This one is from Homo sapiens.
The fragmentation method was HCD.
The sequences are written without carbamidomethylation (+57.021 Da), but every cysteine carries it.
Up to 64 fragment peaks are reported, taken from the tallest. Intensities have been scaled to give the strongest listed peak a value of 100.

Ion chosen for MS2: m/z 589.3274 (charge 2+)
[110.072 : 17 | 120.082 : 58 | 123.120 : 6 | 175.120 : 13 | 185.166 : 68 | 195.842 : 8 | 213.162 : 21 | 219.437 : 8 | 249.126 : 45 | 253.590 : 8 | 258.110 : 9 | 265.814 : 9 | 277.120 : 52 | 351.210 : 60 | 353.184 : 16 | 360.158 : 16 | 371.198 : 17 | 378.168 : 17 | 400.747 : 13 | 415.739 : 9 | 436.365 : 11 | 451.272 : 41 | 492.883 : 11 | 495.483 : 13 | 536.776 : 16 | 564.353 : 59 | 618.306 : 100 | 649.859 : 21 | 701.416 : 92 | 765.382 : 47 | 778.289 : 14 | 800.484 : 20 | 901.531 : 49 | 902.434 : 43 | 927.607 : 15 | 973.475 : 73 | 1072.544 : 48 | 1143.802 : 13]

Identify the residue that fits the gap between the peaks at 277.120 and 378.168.
Here the gap is 101.048, a match for threonine (T) with its residue mass of 101.048.

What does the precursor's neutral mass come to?
1176.640 Da. Working: subtract the proton mass 1.00728 from the m/z, then multiply by 2.

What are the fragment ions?
701.416 y5+
351.210 y5++
564.353 y4+
120.082 imm. F
277.120 b2+
901.531 y7+
249.126 a2+
451.272 y3+
800.484 y6+
110.072 imm. H
378.168 b3+
360.158 b3-H2O+
175.120 y1+
400.747 y6++

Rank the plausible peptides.
FETVHIYLR (prob. 0.99)

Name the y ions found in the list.
y1, y3, y4, y5, y6 and y7.

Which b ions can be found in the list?
b2 and b3.

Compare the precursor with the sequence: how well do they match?
Since the calculated m/z is 589.3218, the error works out to +9.4 ppm.